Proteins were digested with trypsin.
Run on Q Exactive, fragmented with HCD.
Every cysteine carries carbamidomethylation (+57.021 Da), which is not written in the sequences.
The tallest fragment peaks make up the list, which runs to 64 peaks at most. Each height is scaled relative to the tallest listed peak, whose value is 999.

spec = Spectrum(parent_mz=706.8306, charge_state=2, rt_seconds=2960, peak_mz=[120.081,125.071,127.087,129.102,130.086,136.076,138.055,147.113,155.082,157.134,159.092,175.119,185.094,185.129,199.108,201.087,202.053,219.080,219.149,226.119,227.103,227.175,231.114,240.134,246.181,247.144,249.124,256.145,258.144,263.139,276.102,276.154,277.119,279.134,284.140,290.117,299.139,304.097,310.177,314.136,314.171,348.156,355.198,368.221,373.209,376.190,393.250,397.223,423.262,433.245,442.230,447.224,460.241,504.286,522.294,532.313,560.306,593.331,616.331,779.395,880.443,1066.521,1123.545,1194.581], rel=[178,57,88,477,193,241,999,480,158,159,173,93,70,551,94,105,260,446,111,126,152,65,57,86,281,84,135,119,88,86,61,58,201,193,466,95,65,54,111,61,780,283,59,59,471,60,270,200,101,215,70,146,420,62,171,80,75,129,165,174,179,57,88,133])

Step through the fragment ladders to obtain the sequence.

The precursor sits at m/z 706.8306 with charge 2+, so the neutral mass is 1411.647 Da.

y series, C-terminal end first, starting from the mass of water plus a proton (19.018):
y1 147.113: +128.095 = K
y2 276.154: +129.041 = E
y3 373.209: +97.055 = P
y4 460.241: +87.032 = S
y? 616.331: +156.090 = a mass that would fit R, or G + V
y? 779.395: +163.064 = Y
y? 880.443: +101.048 = T
y? 1066.521: +186.078 = W
y? 1123.545: +57.024 = G
y? 1194.581: +71.036 = A
Last y -> MH+ (whole peptide): 218.07 = a mass that would fit A + M(+15.99), or M + S

b series read N-terminus first; origin at a proton (1.007):
b2 219.080: +218.073 = a mass that would fit A + M(+15.99), or M + S
b3 290.117: +71.037 = A

Sequence with mass gaps: <gap 218.073>AGWTY<gap 156.090>SPEK.

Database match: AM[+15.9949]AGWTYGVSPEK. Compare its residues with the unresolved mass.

- AM[+15.9949]: calculated 218.073, observed 218.073
- GV: calculated 156.090, observed 156.090
Calculated mass 1411.644 Da; observed 1411.647 Da.

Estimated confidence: confident, 99%
Peak identities: 129.102 is y1-H2O; 130.086 is y1-NH3; 136.076 is immonium Y; 147.113 is y1; 155.082 is b2-CH4SO; 159.092 is immonium W; 219.080 is b2; 226.119 is b3-CH4SO; 258.144 is y2-H2O; 276.102 is internal M[+15.9949]AG; 276.154 is y2; 290.117 is b3; 314.136 is internal SPE; 355.198 is y3-H2O; 373.209 is y3; 442.230 is y4-H2O; 460.241 is y4; 616.331 is y6; 779.395 is y7; 880.443 is y8; 1066.521 is y9; 1123.545 is y10; 1194.581 is y11